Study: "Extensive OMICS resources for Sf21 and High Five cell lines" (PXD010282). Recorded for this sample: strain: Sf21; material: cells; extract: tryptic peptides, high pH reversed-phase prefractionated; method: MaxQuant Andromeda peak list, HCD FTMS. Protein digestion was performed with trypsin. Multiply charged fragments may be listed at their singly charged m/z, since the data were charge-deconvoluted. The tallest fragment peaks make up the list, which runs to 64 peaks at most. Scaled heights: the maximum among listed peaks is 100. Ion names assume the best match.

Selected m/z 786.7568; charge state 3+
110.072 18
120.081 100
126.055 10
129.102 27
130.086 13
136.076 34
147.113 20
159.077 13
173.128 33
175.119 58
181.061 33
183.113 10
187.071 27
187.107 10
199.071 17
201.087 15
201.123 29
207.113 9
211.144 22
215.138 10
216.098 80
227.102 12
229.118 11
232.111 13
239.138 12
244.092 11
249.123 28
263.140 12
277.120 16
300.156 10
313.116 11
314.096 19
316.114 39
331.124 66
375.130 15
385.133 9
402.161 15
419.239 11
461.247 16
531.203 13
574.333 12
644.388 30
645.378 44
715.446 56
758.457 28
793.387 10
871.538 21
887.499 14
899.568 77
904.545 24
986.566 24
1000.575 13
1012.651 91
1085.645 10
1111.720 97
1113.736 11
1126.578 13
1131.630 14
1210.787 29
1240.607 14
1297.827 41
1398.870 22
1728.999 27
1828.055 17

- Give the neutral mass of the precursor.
  Result 2357.249 Da; calc: (m/z − 1.00728) × 3.

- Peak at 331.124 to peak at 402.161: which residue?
  The match is alanine (A): gap 71.037, residue mass 71.037.

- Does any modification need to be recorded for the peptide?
  No, none to report.

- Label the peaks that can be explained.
  159.077,internal-GT
175.119,y1
187.071,internal-DA
187.107,internal-SV
199.071,b2-NH3
201.087,internal-AE
201.123,internal-EV-CO
216.098,b2
229.118,internal-EV
244.092,internal-QD
300.156,internal-AEV
313.116,b3-H2O
314.096,b3-NH3
316.114,internal-DAE
331.124,b3
385.133,b4-NH3
402.161,b4
531.203,b5
715.446,y6
899.568,y8
1012.651,y9
1111.720,y10
1210.787,y11
1297.827,y12
1398.870,y13
1728.999,y17
1828.055,y18

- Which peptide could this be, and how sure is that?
  SQDAEVGDGTTSVVILAGELLKR (99%)

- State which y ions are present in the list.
  y1, y6, y8, y9, y10, y11, y12, y13, y17 and y18.

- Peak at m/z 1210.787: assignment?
  m/z 1210.787 is identified as y11, representing the last 11 residues (VVILAGELLKR), charge 1+.